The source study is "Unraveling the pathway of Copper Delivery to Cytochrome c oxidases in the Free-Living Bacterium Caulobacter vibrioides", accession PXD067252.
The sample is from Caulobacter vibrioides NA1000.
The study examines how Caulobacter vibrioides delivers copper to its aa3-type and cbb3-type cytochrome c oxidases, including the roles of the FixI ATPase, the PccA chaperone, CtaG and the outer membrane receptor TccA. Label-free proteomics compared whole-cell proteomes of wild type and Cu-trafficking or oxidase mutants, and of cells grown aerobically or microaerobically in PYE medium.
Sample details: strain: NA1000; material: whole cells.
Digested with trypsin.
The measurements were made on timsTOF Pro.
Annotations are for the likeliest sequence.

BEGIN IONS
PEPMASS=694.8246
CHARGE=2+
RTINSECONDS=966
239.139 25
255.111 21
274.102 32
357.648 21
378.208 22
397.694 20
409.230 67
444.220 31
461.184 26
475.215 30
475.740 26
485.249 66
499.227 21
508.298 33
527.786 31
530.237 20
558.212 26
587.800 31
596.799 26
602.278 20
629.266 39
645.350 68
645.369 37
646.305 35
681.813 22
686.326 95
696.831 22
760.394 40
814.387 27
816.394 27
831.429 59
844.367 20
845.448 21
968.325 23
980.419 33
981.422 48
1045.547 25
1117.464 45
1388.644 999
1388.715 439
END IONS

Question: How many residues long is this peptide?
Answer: Number of residues: 12.

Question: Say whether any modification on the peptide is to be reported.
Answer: Modifications to report: none.

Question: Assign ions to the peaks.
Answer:
409.230: y3+ +HPR
508.298: y4+ +V
645.350: y5+ +H
831.429: y7+ +AD
274.102: b3+ +SEG
629.266: b6+ +FHA
980.419: b9+ +DHV
1117.464: b10+ +H
814.387: y7-NH3+
475.740: y8-H2O++
1388.644: precursor+

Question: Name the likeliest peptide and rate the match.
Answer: SEGFHADHVHPR
Est. probability: 0.99

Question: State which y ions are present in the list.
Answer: y3, y4, y5 and y7.

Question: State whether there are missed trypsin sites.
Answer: No, none.

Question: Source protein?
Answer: Tetratricopeptide repeat-containing 2OG-Fe(II) oxygenase (CCNA_02909, A0A0H3CAZ9), residues 405 to 416.